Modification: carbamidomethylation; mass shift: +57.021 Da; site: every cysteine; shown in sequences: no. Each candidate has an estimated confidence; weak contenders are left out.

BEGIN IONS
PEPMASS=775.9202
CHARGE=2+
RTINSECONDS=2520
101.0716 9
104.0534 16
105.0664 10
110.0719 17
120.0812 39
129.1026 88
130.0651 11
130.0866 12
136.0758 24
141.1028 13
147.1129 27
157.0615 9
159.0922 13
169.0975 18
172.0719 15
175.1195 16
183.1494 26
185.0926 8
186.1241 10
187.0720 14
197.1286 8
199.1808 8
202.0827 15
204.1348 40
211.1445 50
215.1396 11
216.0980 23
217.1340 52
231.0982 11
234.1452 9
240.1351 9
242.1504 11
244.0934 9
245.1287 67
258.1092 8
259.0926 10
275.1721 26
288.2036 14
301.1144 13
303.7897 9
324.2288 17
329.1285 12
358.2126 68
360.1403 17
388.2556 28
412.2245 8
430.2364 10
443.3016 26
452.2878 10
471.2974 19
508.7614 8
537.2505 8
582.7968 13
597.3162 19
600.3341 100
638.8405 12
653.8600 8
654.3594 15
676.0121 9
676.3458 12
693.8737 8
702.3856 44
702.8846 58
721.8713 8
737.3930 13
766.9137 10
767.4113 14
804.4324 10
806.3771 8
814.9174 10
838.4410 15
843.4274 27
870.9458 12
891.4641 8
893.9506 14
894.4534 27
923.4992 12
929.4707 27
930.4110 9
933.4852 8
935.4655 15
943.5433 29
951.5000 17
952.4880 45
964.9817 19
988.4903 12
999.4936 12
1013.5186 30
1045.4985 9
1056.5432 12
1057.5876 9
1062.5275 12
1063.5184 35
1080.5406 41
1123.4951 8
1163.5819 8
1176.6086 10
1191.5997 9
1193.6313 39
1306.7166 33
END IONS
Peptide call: FPLIQNTHPDLAGK
How sure: 0.99
Elemental formula: C71H111N19O20 | Theoretical neutral mass: 1549.8253 Da | Error: +0.4 ppm | Bond coverage: 12 of 13 | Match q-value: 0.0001
Peak identities:
  600.3341 y6
  129.1026 y1-H2O
  358.2126 b3
  245.1287 b2
  702.8846 y13 2+ isotope
  217.1340 a2
  211.1445 internal PL
  952.4880 y9
  702.3856 y13 2+
  1080.5406 y10
  204.1348 y2
  1193.6313 y11
  120.0812 imm(F)
  1063.5184 y10-NH3
  1306.7166 y12
  388.2556 y4
  147.1129 y1
  275.1721 y3
  183.1494 internal PL-CO
  443.3016 a4
  216.0980 internal NT
  471.2974 b4
  597.3162 y11 2+
  324.2288 internal PLI
  951.5000 b8
  110.0719 imm(H)
  935.4655 y9-NH3
  838.4410 y8
  767.4113 prec-NH3 2+
  737.3930 y7
  130.0866 y1-NH3
  638.8405 b11 2+
  1062.5275 y10-H2O
  242.1504 internal IQ
  452.2878 internal PLIQ
  766.9137 prec-H2O 2+
  1176.6086 y11-NH3
  186.1241 y2-H2O
  101.0716 imm(Q)
  653.8600 y12 2+
  1163.5819 b10
  933.4852 b8-H2O

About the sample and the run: Sample origin: Actinia fragacea. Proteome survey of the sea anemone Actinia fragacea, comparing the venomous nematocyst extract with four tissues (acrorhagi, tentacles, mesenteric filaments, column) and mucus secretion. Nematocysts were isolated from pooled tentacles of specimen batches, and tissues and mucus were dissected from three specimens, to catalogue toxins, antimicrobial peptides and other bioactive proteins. Experimental condition: extract: SDT buffer protein extract, trypsin digest. Proteolysis: trypsin. Fragment spectra were generated by HCD and measured on Q Exactive HF.